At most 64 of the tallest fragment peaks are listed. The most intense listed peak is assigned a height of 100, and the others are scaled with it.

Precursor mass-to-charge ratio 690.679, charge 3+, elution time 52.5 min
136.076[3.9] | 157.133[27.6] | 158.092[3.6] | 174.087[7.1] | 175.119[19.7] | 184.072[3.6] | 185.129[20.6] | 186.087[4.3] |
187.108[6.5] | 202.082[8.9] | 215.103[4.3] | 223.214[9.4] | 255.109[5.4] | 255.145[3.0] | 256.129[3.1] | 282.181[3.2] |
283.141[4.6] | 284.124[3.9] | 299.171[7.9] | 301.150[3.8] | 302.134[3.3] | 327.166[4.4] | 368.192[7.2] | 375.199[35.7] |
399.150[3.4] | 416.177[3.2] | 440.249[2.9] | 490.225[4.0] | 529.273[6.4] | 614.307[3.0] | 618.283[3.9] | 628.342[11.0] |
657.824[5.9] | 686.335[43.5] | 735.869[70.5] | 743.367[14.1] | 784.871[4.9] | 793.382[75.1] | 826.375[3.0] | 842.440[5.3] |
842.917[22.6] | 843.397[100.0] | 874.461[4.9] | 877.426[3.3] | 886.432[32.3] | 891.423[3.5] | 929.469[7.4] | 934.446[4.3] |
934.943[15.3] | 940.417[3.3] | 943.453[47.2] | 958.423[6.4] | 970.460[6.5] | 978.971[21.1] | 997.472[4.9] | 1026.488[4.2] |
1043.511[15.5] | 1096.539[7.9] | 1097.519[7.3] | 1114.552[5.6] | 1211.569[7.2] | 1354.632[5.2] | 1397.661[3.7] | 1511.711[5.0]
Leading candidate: none found
Measured neutral mass: 2069.015 Da

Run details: Species of origin: Cajanus cajan. Leaf proteomes of pod borer susceptible Cajanus cajan and resistant wild relative Cajanus platycarpus are compared after Helicoverpa armigera herbivory. The design likely includes control and herbivore-fed leaves at time points such as 96 h. Conditions of this sample: material: leaf. Proteins were digested with trypsin. For these measurements the instrument was Q Exactive HF.